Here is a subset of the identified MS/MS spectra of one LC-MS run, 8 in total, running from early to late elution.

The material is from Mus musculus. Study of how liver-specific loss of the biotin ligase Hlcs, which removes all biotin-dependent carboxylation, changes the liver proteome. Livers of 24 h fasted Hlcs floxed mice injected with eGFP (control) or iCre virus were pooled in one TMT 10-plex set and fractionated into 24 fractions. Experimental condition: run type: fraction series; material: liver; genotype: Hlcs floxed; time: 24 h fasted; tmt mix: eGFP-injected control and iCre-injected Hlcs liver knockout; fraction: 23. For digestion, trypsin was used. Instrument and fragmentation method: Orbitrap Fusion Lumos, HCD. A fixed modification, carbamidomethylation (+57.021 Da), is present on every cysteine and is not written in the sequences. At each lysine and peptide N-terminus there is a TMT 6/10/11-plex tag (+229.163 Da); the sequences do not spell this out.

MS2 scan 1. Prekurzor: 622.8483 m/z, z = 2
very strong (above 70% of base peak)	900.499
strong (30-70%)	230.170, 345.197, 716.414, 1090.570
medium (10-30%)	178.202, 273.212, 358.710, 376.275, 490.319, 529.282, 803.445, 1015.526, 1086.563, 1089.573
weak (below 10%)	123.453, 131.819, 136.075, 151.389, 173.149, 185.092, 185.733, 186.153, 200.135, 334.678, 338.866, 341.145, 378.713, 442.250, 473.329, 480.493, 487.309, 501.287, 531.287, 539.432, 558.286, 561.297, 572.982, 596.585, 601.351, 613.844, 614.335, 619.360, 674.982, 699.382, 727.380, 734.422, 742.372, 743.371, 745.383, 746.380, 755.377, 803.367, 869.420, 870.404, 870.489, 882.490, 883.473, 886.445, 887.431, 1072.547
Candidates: {"DPSPENK": "99%"}
Modifications: only the fixed ones
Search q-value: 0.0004
Order not shown by the fragments: none
Peak annotations: y1 = 376.275, y2 = 490.319, y3 = 619.360, y4 = 716.414, y4^2 = 358.710, y5 = 803.445, y6 = 900.499, b1 = 345.197, b2 = 442.250, b3 = 529.282, b5 = 755.377, b6 = 869.420, y3-18 = 601.351, y4-17 = 699.382, y6-18 = 882.490, y6-17 = 883.473, a3 = 501.287, a5 = 727.380, p-18^2 = 613.844, p-17^2 = 614.335, internal PS = 185.092, internal PEN = 341.145, whole tag = 230.170

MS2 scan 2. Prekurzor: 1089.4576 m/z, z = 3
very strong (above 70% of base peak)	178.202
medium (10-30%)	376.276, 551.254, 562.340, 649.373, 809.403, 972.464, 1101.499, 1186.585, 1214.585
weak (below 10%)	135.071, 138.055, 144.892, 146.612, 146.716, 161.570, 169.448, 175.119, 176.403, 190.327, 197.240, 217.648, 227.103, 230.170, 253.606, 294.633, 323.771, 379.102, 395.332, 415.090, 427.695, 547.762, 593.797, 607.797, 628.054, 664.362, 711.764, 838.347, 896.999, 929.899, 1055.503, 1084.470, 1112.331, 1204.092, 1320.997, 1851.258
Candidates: {"RYDYCNIPECEEECM[Oxidation]YCSGEK": "90%"}
Modifications: oxidation on M15
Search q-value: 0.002
Order not shown by the fragments: R1-D3, Y4-N6, P8-E12, E13-M15, G19-E20
Peak annotations: y1 = 376.276, y3 = 562.340, y4 = 649.373, y5 = 809.403, y6 = 972.464, b3 = 664.362, b6 = 1101.499, b6^2 = 551.254, b7 = 1214.585, b7^2 = 607.797, b12^2 = 929.899, y7-64 = 1055.503, b6-17 = 1084.470, a7 = 1186.585, whole tag = 230.170

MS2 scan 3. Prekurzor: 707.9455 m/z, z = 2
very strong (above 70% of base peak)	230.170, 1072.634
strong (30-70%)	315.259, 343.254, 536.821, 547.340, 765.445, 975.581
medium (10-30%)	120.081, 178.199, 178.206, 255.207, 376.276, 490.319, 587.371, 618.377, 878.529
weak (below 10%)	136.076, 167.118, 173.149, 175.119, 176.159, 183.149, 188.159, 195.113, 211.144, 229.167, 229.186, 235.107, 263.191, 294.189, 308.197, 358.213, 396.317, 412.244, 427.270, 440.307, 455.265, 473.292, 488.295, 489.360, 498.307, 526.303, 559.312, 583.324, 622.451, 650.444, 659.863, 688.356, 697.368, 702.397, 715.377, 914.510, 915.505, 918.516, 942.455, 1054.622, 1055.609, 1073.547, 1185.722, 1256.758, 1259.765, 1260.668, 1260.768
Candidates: {"LPPIFAGNK": "99%"}
Modifications: only the fixed ones
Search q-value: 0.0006
Order not shown by the fragments: none
Peak annotations: y1 = 376.276, y2 = 490.319, y3 = 547.340, y4 = 618.377, y5 = 765.445, y6 = 878.529, y7 = 975.581, y7^2 = 488.295, y8 = 1072.634, y8^2 = 536.821, b1 = 343.254, b2 = 440.307, b4 = 650.444, y2-17 = 473.292, y8-17 = 1055.609, a1 = 315.259, a4 = 622.451, internal PP-28 = 167.118, internal PI-28 = 183.149, internal PP = 195.113, internal PI = 211.144, internal PPI = 308.197, internal PIF = 358.213, internal PPIF = 455.265, internal PPIFA = 526.303, internal PPIFAG = 583.324, Imm-F = 120.081, whole tag = 230.170

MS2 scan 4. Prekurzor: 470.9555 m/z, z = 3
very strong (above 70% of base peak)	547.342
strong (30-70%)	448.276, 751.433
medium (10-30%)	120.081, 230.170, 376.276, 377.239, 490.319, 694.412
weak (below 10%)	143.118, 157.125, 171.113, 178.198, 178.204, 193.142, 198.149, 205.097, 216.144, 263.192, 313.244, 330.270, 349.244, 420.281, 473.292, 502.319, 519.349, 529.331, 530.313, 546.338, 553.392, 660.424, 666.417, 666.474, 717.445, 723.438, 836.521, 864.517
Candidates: {"FAVFGLGNK": "99%"}
Modifications: only the fixed ones
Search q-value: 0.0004
Order not shown by the fragments: none
Peak annotations: y1 = 376.276, y2 = 490.319, y4 = 660.424, y5 = 717.445, b1 = 377.239, b2 = 448.276, b3 = 547.342, b4 = 694.412, b5 = 751.433, b6 = 864.517, y2-17 = 473.292, y3-17 = 530.313, b3-18 = 529.331, a1 = 349.244, a2 = 420.281, a3 = 519.349, a4 = 666.417, a5 = 723.438, a6 = 836.521, internal AV-28 = 143.118, internal AV = 171.113, internal FG = 205.097, Imm-F = 120.081, whole tag = 230.170

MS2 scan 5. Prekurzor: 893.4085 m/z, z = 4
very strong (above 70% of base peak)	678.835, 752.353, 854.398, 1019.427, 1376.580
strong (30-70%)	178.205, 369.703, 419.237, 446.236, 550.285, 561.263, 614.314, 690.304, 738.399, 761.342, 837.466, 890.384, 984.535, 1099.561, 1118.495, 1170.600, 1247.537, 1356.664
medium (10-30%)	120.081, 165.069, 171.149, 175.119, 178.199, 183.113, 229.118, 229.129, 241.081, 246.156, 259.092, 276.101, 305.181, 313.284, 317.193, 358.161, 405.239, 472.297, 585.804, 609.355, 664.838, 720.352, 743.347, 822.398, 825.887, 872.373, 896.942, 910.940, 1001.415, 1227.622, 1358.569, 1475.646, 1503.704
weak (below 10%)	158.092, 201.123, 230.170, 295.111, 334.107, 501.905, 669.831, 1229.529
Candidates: {"LEHEVFDAGEM[Oxidation]FGIM[Oxidation]QVEEVEEAEDEAAR": "99%"}
Modifications: oxidation on M11 and oxidation on M15
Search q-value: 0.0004
Order not shown by the fragments: L1-E2, M15-Q16
Peak annotations: y1 = 175.119, y2 = 246.156, y3 = 317.193, y4 = 446.236, y5 = 561.263, y6 = 690.304, y7 = 761.342, y8 = 890.384, y9 = 1019.427, y10 = 1118.495, y11 = 1247.537, y12 = 1376.580, y13 = 1475.646, b2 = 472.297, b3 = 609.355, b3^2 = 305.181, b4 = 738.399, b4^2 = 369.703, b5 = 837.466, b5^2 = 419.237, b6 = 984.535, b7 = 1099.561, b7^2 = 550.285, b8 = 1170.600, b8^2 = 585.804, b9 = 1227.622, b9^2 = 614.314, b10 = 1356.664, b10^2 = 678.835, b11 = 1503.704, b11^2 = 752.353, b12^2 = 825.887, b13^2 = 854.398, b14^2 = 910.940, y1-17 = 158.092, y2-17 = 229.129, y8-18 = 872.373, y9-18 = 1001.415, y11-18 = 1229.529, y12-18 = 1358.569, b10-18^2 = 669.831, b11-18^2 = 743.347, internal EV-28 = 201.123, internal EV = 229.118, internal EE-18 = 241.081, internal EE = 259.092, internal M[Oxidation]Q = 276.101, internal M[Oxidation]F = 295.111, internal GEM[Oxidation] = 334.107, internal VEE = 358.161, Imm-F = 120.081, whole tag = 230.170

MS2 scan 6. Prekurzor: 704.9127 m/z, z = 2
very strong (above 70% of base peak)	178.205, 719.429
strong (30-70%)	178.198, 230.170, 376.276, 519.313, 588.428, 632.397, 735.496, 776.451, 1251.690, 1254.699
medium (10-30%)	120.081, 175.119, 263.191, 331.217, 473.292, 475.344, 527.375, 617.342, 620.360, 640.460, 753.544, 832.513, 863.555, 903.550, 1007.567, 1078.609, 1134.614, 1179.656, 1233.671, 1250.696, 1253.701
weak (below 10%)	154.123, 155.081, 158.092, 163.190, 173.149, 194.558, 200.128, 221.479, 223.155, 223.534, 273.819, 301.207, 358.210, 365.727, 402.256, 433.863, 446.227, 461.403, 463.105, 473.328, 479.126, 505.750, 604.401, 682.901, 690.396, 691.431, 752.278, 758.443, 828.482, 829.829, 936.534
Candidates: {"TAAFVLAMLSR": "99%"}
Modifications: only the fixed ones
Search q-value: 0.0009
Order not shown by the fragments: M8-S10
Peak annotations: y1 = 175.119, y6 = 690.396, y8 = 936.534, y9 = 1007.567, y10 = 1078.609, b1 = 331.217, b2 = 402.256, b3 = 473.292, b4 = 620.360, b5 = 719.429, b6 = 832.513, b7 = 903.550, y1-17 = 158.092, y3-17 = 358.210, a5 = 691.431, Imm-F = 120.081, whole tag = 230.170

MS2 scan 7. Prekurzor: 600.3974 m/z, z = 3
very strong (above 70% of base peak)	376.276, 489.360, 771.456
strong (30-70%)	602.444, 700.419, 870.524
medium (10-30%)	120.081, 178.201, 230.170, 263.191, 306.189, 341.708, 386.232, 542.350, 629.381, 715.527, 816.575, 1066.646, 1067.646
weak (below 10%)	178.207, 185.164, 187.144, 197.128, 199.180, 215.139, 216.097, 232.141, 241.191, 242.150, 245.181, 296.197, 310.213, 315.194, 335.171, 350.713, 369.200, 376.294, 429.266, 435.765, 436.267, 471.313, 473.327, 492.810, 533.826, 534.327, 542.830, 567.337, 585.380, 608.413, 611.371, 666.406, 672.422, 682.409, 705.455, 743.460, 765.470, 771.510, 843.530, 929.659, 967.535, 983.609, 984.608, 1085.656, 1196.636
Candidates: {"AQLSAAVLTLLIK": "99%"}
Modifications: only the fixed ones
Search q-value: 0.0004
Order not shown by the fragments: A1-Q2
Peak annotations: y1 = 376.276, y2 = 489.360, y2^2 = 245.181, y3 = 602.444, y4 = 715.527, y5 = 816.575, y6 = 929.659, b2 = 429.266, b3 = 542.350, b4 = 629.381, b5 = 700.419, b6 = 771.456, b7 = 870.524, b8 = 983.609, b4-18 = 611.371, b5-18 = 682.409, b9-18 = 1066.646, a5 = 672.422, a6 = 743.460, internal LT-28 = 187.144, internal LT-18 = 197.128, internal LT = 215.139, internal QL = 242.150, whole tag = 230.170, b8 M+1 = 984.608, b9-18 M+1 = 1067.646

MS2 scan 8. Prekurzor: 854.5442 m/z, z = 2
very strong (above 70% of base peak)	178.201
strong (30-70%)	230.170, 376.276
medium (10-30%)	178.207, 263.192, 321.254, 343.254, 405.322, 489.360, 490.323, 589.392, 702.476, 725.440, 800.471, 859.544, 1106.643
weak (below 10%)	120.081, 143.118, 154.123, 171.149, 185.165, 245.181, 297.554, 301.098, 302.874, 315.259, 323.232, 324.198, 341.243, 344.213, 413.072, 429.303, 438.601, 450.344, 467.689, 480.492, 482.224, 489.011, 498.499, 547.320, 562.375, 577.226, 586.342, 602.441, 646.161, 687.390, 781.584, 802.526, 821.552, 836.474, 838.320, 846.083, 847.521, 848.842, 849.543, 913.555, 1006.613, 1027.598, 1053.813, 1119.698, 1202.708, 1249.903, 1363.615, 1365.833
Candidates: {"LFVLFGAEILK": "99%"}
Modifications: only the fixed ones
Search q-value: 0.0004
Order not shown by the fragments: A7-E8
Peak annotations: y1 = 376.276, y2 = 489.360, y3 = 602.441, y5 = 802.526, y6 = 859.544, y7 = 1006.613, y8 = 1119.698, y10 = 1365.833, b1 = 343.254, b2 = 490.323, b3 = 589.392, b4 = 702.476, b5 = 849.543, b8 = 1106.643, a1 = 315.259, a5 = 821.552, Imm-F = 120.081, whole tag = 230.170